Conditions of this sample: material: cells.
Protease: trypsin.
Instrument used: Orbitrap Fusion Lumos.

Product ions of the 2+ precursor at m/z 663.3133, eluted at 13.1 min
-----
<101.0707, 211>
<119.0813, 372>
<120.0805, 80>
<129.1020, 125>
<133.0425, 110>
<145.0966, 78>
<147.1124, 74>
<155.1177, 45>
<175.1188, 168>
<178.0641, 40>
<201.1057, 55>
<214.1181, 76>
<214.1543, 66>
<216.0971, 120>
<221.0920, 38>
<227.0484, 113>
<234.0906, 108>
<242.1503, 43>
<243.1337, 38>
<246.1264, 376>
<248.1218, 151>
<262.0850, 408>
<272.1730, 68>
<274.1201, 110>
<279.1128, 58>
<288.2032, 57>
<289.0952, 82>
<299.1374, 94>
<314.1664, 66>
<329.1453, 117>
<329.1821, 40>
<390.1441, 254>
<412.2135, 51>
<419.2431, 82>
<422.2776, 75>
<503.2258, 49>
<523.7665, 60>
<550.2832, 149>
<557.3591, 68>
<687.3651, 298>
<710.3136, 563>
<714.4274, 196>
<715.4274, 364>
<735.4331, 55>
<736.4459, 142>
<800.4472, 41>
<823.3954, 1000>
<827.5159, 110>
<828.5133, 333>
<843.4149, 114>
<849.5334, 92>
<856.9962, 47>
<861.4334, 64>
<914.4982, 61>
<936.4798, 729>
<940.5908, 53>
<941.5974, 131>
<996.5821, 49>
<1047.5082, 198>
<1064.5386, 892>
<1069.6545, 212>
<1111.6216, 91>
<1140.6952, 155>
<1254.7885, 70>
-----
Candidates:
1) TC[+57.0215]QILC[+57.0215]MMLR: 0.99
Modified residues: carbamidomethylation on C2 and carbamidomethylation on C6
Formula: C53H96N16O15S4
Theoretical neutral mass: 1324.6124 Da
Error: -0.3 ppm
Share of listed intensity explained: 54%
Cleavages seen: 8 of 9
Neutral mass: 1324.612 Da
Order taken from the database: T1-C2
Ion assignments: 823.3954 = y6 | 1064.5386 = y8 | 936.4798 = y7 | 710.3136 = y5 | 262.0850 = b2 | 246.1264 = internal-LC[+57.0215]-CO | 390.1441 = b3 | 101.0707 = immonium Q | 1047.5082 = y8-NH3 | 175.1188 = y1 | 550.2832 = y4 | 133.0425 = immonium C(cam) | 274.1201 = internal-LC[+57.0215] | 234.0906 = a2 | 289.0952 = internal-C[+57.0215]Q | 419.2431 = y3 | 214.1543 = internal-QI-CO | 288.2032 = y2 | 503.2258 = b4 | 242.1503 = internal-QI